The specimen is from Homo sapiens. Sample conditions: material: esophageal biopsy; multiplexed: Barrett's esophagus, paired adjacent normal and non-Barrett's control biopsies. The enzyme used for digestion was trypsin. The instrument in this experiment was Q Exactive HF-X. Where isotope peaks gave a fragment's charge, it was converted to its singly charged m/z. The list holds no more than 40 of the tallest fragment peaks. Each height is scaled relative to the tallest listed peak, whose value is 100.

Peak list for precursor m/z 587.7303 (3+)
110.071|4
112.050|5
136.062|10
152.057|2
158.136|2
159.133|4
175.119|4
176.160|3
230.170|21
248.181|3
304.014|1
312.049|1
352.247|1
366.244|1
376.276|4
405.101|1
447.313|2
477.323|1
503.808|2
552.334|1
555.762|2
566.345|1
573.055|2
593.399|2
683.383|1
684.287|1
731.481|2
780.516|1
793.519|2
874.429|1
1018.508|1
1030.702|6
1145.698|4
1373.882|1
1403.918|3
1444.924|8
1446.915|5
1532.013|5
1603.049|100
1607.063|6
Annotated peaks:
mz,ion
376.276,y1+
477.323,y2+
1030.702,y5+
731.481,b3+
366.244,b3++
593.399,b5++
230.170,intact tag
Likeliest peptide: (+229.16)-SGK(+229.16)PK(+229.16)VTK(+229.16), 90%
Modifications: a TMT 6/10/11-plex tag on the N-terminus, a TMT 6/10/11-plex tag on K3, a TMT 6/10/11-plex tag on K5 and a TMT 6/10/11-plex tag on K8; Molecular formula: C69[13C]16H149N15[15N]4O19; Monoisotopic mass: 1760.1695 Da; Error: -0.3 ppm; Matched intensity: 16%; Neutral mass: 1760.169 Da; Order taken from the database: S1-K3, P4-K5